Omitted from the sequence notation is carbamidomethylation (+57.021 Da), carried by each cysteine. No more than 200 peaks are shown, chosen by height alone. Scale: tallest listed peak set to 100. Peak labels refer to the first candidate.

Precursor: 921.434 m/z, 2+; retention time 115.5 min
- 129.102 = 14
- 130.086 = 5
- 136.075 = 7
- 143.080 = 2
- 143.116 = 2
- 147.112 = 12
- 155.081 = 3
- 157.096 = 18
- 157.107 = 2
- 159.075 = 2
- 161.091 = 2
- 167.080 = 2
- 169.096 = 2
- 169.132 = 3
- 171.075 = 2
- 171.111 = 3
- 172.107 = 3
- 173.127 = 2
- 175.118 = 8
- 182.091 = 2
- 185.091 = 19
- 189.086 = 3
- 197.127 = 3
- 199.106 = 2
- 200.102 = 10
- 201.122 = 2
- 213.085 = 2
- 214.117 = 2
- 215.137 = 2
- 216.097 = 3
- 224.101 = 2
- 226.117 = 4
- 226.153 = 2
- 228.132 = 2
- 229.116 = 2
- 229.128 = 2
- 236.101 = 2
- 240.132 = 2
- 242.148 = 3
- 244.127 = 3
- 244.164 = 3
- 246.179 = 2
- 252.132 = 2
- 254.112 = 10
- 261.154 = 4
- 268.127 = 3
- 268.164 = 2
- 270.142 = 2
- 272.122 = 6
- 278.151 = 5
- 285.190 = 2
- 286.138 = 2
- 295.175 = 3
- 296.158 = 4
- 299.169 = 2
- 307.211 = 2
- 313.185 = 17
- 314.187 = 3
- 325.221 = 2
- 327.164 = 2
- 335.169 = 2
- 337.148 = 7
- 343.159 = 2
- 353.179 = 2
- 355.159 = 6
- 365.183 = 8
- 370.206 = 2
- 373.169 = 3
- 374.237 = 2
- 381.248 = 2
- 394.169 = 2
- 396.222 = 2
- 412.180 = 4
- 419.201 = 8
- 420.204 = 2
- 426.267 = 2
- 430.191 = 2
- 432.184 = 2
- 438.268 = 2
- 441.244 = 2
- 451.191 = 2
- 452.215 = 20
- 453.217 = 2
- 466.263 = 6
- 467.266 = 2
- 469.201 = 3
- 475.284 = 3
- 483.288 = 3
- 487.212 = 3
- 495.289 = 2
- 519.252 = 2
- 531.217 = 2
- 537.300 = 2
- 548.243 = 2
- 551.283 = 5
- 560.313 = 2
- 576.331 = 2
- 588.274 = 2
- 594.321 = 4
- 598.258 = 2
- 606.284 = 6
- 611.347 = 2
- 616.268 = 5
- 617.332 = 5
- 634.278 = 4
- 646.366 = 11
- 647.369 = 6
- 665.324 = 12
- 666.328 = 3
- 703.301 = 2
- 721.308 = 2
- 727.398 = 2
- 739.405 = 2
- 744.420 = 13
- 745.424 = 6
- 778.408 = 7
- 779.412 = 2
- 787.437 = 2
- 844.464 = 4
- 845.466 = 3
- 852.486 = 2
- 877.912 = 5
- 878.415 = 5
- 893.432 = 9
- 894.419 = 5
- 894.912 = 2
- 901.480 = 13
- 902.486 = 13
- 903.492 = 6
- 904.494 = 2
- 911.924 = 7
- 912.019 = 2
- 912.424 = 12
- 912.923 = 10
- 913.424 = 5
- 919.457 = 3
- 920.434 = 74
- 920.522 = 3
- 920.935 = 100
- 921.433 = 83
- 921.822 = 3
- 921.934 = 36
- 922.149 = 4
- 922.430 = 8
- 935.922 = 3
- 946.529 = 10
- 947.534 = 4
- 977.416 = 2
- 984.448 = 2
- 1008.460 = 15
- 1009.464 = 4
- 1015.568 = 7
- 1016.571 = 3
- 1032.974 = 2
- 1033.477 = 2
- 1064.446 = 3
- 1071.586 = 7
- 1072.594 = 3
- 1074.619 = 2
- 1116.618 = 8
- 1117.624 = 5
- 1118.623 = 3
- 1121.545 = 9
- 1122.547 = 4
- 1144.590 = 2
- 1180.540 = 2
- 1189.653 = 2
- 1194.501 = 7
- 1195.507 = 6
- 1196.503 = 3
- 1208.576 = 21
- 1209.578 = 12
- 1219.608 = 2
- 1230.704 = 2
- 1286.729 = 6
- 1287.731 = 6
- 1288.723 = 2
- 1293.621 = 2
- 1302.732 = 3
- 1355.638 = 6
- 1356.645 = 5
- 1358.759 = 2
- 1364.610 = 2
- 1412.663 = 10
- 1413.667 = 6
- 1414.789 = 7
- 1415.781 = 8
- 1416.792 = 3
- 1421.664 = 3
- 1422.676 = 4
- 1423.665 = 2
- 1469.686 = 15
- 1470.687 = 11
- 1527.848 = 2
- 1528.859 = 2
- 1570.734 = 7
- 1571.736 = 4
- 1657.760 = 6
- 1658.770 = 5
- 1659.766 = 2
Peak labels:
y1: 147.112
y2: 278.151
y3: 365.183
y4: 452.215
y5: 551.283
y6: 665.324
y7: 778.408
y8: 893.432
y9: 1008.460
y10: 1121.545
y11: 1208.576
y12: 1355.638
y13: 1412.663
y14: 1469.686
y15: 1570.734
y16: 1657.760
y17++: 877.912
b2: 185.091
b3: 272.122
b4: 373.169
b5: 430.191
b6: 487.212
b7: 634.278
b8: 721.308
b11: 1064.446
y1-H2O: 129.102
y1-NH3: 130.086
b2-H2O: 167.080
b3-H2O: 254.112
b4-H2O: 355.159
b5-H2O: 412.180
b6-H2O: 469.201
b7-H2O: 616.268
b8-H2O: 703.301
a2: 157.096
a3: 244.127
a7: 606.284
precursor-H2O++: 912.424
precursor++: 921.433
int TG: 159.075
int ST-CO: 161.091
int ST-H2O: 171.075
int SL-CO: 173.127
int ST: 189.086
int SL: 201.122
int NV: 214.117
int TGG: 216.097
int IN: 228.132
int LD: 229.116
int PST-H2O: 268.127
int PST: 286.138
int DIN: 343.159
y4 isotope: 453.217
y6 isotope: 666.328
y7 isotope: 779.412
y17++ isotope: 878.415
precursor-H2O++ isotope: 912.923
precursor-H2O++ 2nd isotope: 913.424
precursor++ isotope: 921.934
precursor++ 2nd isotope: 922.430
y9 isotope: 1009.464
y10 isotope: 1122.547
y11 isotope: 1209.578
y12 isotope: 1356.645
y13 isotope: 1413.667
y14 isotope: 1470.687
y15 isotope: 1571.736
y16 isotope: 1658.770
y16 2nd isotope: 1659.766
Sequence: SPSTGGFSLDDINVSSMK
Certainty: 0.99
Mods: none | Calculated mass: 1840.8513 Da | Explained intensity: 46% | From protein: Metalloendopeptidase (MEP1B, A0A671UT47) | Taxon: Sparus aurata

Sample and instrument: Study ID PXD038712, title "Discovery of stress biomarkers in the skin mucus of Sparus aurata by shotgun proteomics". Organism: Sparus aurata. The sample: material: skin mucus; treatment: hypoxia. The digesting enzyme was trypsin. Acquisition instrument: Q Exactive.